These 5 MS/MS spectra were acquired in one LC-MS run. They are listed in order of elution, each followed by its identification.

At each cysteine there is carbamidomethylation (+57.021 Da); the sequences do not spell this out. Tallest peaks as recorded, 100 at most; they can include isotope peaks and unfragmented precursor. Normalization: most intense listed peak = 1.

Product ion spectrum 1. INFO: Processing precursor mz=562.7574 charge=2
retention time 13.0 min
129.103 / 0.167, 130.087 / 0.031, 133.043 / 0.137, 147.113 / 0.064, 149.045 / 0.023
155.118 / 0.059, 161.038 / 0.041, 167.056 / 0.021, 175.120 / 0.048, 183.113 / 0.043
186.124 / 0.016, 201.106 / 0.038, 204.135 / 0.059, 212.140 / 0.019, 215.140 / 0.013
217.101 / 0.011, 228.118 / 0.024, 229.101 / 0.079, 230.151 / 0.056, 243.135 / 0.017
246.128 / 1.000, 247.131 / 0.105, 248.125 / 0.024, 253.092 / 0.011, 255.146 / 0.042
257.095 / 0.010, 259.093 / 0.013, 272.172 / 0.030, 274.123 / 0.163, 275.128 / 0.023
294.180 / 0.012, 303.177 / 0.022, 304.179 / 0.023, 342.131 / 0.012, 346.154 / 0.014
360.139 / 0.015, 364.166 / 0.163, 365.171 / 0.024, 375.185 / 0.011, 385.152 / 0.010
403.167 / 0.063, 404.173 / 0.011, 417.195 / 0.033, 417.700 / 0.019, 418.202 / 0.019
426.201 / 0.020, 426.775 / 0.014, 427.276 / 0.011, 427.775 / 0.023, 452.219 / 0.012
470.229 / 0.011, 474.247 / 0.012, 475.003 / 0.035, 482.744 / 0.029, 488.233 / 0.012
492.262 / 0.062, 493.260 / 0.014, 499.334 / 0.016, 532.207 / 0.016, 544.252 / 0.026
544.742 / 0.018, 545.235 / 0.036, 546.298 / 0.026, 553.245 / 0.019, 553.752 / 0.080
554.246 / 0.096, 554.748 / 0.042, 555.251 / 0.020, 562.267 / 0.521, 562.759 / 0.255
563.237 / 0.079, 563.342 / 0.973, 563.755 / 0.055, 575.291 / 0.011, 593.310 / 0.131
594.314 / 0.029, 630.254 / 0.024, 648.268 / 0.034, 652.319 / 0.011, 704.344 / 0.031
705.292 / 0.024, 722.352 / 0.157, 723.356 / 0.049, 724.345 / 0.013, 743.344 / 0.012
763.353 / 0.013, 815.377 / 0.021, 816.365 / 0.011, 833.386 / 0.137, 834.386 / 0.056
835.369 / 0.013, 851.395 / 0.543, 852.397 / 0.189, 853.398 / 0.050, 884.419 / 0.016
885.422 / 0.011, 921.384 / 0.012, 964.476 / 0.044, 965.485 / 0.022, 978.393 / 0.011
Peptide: CIEETKCGK (prob. 0.99)
Calculated mass: 1123.5002 Da; Precursor mass error: +0.1 ppm; Matched intensity: 62%; Bonds covered: 8 of 8; Protein's organism: Dicentrarchus labrax; Precursor neutral mass: 1123.500 Da
Fragment ions: 129.10: y1-H2O; 130.09: y1-NH3; 133.04: a1; 147.11: y1; 186.12: y2-H2O; 204.14: y2; 212.14: int. TK-H2O; 215.14: int. IE-CO; 230.15: int. TK; 243.14: int. IE; 246.13: a2; 247.13: a2 iso1; 259.09: int. EE; 274.12: b2; 275.13: b2 iso1; 342.13: int. EET-H2O; 346.15: y3-H2O; 360.14: int. EET; 364.17: y3; 365.17: y3 iso1; 385.15: b3-H2O; 403.17: b3; 404.17: b3 iso1; 417.20: y7-H2O²⁺; 417.70: y7-H2O²⁺ iso1; 418.20: y7-H2O²⁺ iso2; 426.20: y7²⁺; 482.74: y8²⁺; 488.23: int. EETK; 492.26: y4; 532.21: b4; 553.75: prec-H2O²⁺; 554.25: prec-NH3²⁺; 554.75: prec-NH3²⁺ iso1; 555.25: prec-NH3²⁺ iso2; 562.76: prec²⁺; 593.31: y5; 594.31: y5 iso1; 704.34: y6-H2O; 722.35: y6; 723.36: y6 iso1; 743.34: b6-H2O; 833.39: y7-H2O; 834.39: y7-H2O iso1; 851.40: y7; 852.40: y7 iso1; 853.40: y7 iso2; 921.38: b7; 964.48: y8; 965.49: y8 iso1

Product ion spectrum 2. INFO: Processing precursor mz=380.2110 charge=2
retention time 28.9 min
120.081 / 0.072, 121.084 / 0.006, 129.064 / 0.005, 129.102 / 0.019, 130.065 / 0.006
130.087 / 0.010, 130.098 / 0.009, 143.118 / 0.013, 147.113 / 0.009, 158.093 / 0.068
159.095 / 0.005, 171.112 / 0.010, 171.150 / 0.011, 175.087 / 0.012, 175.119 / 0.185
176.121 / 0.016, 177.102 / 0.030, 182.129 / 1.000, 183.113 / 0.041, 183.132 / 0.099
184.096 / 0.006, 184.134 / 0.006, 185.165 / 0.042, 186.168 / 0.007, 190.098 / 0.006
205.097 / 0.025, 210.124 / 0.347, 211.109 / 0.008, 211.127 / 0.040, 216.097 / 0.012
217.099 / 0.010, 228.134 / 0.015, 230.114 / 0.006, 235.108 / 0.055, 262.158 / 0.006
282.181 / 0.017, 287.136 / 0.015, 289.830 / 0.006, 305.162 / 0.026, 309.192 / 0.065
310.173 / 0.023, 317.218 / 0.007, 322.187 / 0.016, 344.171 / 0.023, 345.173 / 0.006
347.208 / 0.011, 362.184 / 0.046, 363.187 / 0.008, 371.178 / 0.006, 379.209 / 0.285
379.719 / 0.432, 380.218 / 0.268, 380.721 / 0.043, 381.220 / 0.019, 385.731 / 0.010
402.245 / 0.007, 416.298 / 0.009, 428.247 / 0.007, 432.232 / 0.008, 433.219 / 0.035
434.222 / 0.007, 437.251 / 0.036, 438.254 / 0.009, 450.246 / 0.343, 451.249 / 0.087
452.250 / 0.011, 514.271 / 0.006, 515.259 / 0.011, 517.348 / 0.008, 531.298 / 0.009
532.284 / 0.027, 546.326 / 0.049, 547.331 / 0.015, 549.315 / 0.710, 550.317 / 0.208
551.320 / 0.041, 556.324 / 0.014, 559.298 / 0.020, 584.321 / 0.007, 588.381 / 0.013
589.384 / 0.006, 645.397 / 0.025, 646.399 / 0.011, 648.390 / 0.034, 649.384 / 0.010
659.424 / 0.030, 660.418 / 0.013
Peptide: (pyro)-QVVAGFR (prob. 0.99)
Calculated mass: 758.4075 Da; Precursor mass error: -0.1 ppm; Matched intensity: 39%; Bonds covered: 4 of 6; Protein's organism: Dicentrarchus labrax; Precursor neutral mass: 758.407 Da
Fragment ions: 120.08: F immonium; 121.08: F immonium iso1; 129.06: int. AG; 143.12: int. VA-CO; 158.09: y1-NH3; 159.10: y1-NH3 iso1; 171.11: int. VA; 175.12: y1; 176.12: y1 iso1; 177.10: int. GF-CO; 183.11: a2; 205.10: int. GF; 211.11: b2; 228.13: int. VAG; 282.18: a3; 305.16: y2-NH3; 310.17: b3; 322.19: y2; 362.18: y3-NH3; 363.19: y3-NH3 iso1; 432.23: y4-H2O; 433.22: y4-NH3; 434.22: y4-NH3 iso1; 450.25: y4; 451.25: y4 iso1; 452.25: y4 iso2; 532.28: y5-NH3; 549.32: y5; 550.32: y5 iso1; 551.32: y5 iso2
Probable second peptide in the scan: DFSQAATLKR, charge 3, m/z 379.54; its peaks: 416.30: y3; 517.35: y4; 588.38: y5; 659.42: y6

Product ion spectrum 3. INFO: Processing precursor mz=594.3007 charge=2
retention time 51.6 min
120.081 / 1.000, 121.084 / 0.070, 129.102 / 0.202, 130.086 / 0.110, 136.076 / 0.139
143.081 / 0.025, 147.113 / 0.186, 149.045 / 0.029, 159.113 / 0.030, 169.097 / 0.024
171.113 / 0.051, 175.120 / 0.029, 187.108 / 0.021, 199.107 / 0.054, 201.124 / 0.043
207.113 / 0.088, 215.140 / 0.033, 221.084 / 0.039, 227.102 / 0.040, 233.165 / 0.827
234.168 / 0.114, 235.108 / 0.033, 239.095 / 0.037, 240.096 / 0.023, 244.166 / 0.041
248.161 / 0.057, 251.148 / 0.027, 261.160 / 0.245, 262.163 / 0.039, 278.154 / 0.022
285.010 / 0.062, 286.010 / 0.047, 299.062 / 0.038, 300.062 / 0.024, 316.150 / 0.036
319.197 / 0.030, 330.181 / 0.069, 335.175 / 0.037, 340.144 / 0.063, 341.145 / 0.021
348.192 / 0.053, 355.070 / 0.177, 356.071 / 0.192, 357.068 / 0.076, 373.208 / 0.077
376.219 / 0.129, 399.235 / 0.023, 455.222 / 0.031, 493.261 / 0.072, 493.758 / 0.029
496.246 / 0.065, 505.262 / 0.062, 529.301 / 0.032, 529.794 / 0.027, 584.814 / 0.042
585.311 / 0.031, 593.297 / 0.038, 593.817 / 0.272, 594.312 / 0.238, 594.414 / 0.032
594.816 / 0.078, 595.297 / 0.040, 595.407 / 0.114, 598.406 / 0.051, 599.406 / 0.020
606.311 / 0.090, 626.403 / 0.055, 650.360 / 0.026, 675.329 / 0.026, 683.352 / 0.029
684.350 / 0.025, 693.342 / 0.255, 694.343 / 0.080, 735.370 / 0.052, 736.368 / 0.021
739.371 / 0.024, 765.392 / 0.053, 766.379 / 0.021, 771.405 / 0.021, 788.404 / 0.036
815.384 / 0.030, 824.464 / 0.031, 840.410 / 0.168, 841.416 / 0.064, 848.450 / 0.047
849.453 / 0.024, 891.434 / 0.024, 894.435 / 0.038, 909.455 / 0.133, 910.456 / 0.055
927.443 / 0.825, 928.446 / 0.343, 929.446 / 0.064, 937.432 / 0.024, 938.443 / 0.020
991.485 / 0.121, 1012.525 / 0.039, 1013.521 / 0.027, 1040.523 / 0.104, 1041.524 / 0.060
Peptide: FLSFSTEGATK (prob. 0.99)
Calculated mass: 1186.5870 Da; Precursor mass error: -0.1 ppm; Matched intensity: 60%; Bonds covered: 10 of 10; Protein's organism: Dicentrarchus labrax; Precursor neutral mass: 1186.587 Da
Fragment ions: 120.08: F immonium; 121.08: F immonium iso1; 129.10: y1-H2O; 130.09: y1-NH3; 147.11: y1; 201.12: int. LS; 207.11: int. SF-CO; 233.17: a2; 234.17: a2 iso1; 235.11: int. SF; 248.16: y2; 261.16: b2; 262.16: b2 iso1; 319.20: y3; 330.18: b3-H2O; 348.19: b3; 376.22: y4; 455.22: y9-H2O²⁺; 505.26: y5; 606.31: y6; 675.33: y7-H2O; 693.34: y7; 694.34: y7 iso1; 840.41: y8; 841.42: y8 iso1; 927.44: y9; 928.45: y9 iso1; 929.45: y9 iso2; 1040.52: y10; 1041.52: y10 iso1

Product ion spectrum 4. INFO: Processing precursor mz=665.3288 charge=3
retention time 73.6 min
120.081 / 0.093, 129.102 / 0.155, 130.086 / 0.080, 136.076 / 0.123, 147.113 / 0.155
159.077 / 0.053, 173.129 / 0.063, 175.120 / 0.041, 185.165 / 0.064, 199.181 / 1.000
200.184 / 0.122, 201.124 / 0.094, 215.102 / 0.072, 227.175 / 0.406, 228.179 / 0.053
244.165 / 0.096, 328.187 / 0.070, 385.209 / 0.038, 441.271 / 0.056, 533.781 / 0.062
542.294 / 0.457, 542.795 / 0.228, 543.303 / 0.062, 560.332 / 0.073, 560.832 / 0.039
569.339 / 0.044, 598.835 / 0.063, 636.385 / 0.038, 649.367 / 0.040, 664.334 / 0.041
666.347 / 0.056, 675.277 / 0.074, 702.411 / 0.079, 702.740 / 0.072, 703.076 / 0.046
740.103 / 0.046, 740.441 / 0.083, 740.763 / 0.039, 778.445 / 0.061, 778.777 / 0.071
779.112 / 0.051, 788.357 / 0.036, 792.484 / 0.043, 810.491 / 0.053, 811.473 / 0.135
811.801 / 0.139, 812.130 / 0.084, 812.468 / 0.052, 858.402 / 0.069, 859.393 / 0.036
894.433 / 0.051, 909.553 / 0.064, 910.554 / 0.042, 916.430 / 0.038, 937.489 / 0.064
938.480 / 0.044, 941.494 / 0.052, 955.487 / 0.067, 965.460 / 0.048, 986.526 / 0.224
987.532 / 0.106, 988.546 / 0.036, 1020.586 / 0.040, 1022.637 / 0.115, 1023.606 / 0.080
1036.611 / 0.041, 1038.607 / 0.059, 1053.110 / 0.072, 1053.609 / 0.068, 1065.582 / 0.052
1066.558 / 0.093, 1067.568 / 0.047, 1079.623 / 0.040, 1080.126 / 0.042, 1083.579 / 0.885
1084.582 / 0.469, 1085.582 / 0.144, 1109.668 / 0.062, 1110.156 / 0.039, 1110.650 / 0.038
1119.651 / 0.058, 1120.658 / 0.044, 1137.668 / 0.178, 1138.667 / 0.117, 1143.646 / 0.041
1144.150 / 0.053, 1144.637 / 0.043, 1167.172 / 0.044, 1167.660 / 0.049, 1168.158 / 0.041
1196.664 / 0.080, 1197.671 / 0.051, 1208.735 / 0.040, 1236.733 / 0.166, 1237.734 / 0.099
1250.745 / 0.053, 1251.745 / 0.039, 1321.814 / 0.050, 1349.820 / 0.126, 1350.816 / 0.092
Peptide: DADKMNLQIAYNMEIPK (prob. 0.90)
Calculated mass: 1992.9649 Da; Precursor mass error: -0.2 ppm; Matched intensity: 9%; Bonds covered: 7 of 16; Protein's organism: Dicentrarchus labrax; Precursor neutral mass: 1992.965 Da
Fragment ions: 129.10: y1-H2O; 130.09: y1-NH3; 136.08: Y immonium; 147.11: y1; 159.08: a2; 244.17: y2; 675.28: b6; 788.36: b7; 894.43: y7; 916.43: b8; 965.46: y8

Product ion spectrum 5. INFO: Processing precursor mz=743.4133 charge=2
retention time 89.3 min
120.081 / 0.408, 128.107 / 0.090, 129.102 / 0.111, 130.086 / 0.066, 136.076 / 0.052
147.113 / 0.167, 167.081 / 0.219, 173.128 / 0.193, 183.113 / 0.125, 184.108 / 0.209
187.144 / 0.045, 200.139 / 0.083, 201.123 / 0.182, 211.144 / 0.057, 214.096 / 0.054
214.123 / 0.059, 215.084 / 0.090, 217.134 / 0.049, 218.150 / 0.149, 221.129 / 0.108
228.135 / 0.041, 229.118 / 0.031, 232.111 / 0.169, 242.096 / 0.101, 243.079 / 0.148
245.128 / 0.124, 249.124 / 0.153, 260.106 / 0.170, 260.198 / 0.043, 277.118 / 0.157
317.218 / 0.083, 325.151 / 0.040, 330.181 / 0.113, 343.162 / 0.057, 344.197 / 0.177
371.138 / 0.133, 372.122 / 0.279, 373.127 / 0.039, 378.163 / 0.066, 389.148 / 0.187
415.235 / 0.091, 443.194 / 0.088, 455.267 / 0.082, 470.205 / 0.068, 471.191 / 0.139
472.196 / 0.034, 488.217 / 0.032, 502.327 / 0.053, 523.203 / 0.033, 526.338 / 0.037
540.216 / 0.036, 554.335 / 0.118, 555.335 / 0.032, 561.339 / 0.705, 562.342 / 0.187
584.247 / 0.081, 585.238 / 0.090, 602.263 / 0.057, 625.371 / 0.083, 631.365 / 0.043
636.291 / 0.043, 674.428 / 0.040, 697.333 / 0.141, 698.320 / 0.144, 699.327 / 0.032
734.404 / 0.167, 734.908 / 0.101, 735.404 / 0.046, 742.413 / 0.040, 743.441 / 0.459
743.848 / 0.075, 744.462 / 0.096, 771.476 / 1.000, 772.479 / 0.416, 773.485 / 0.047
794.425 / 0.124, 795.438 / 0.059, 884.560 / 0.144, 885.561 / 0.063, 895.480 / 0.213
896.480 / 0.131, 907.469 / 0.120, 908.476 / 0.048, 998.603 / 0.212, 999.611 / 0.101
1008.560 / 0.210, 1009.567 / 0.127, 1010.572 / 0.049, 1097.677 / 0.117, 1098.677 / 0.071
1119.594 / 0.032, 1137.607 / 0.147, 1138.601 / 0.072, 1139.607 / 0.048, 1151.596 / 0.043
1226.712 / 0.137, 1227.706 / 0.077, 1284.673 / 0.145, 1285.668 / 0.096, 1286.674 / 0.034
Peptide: QMEVNIPLPFVAK (prob. 0.99)
Calculated mass: 1484.8061 Da; Precursor mass error: +4.0 ppm; Matched intensity: 66%; Bonds covered: 10 of 12; Protein's organism: Dicentrarchus labrax; Precursor neutral mass: 1484.812 Da
Fragment ions: 120.08: F immonium; 129.10: y1-H2O; 130.09: y1-NH3; 147.11: y1; 200.14: y2-H2O; 201.12: y2-NH3; 211.14: int. IP; 217.13: int. PF-CO; 218.15: y2; 228.14: int. NI; 229.12: int. EV; 232.11: a2; 242.10: b2-H2O; 243.08: b2-NH3; 245.13: int. PF; 260.11: b2; 317.22: y3; 325.15: int. EVN-H2O; 343.16: int. EVN; 344.20: int. PFV; 371.14: b3-H2O; 372.12: b3-NH3; 373.13: b3-NH3 iso1; 389.15: b3; 415.24: int. PFVA; 455.27: int. PLPF; 470.21: b4-H2O; 471.19: b4-NH3; 472.20: b4-NH3 iso1; 488.22: b4; 554.34: int. PLPFV; 555.34: int. PLPFV iso1; 561.34: y5; 562.34: y5 iso1; 584.25: b5-H2O; 585.24: b5-NH3; 602.26: b5; 625.37: int. PLPFVA; 674.43: y6; 697.33: b6-H2O; 698.32: b6-NH3; 699.33: b6-NH3 iso1; 734.40: prec-H2O²⁺; 734.91: prec-H2O²⁺ iso1; 735.40: prec-H2O²⁺ iso2; 771.48: y7; 772.48: y7 iso1; 773.49: y7 iso2; 884.56: y8; 885.56: y8 iso1; 907.47: b8-H2O; 908.48: b8-H2O iso1; 998.60: y9; 999.61: y9 iso1; 1097.68: y10; 1098.68: y10 iso1; 1151.60: b10-H2O; 1226.71: y11; 1227.71: y11 iso1
Probable second peptide in the scan: VTFELTYEELLK, charge 2, m/z 742.90; its peaks: 260.20: y2; 502.33: y4; 631.37: y5; 794.43: y6; 895.48: y7; 1008.56: y8; 1137.61: y9; 1284.67: y10

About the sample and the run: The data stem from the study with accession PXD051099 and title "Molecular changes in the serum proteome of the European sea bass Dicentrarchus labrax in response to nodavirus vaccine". In terms of species, the sample is from Dicentrarchus labrax. The study characterises the serum proteome of European sea bass by shotgun proteomics and compares serum from fish vaccinated against red-spotted grouper nervous necrosis nodavirus (RGNNV) with serum from unvaccinated fish. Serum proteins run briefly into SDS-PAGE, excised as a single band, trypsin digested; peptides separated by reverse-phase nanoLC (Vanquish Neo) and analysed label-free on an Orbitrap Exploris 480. Sample conditions: material: blood serum. The enzyme used for digestion was trypsin. Instrument | Orbitrap Exploris 480.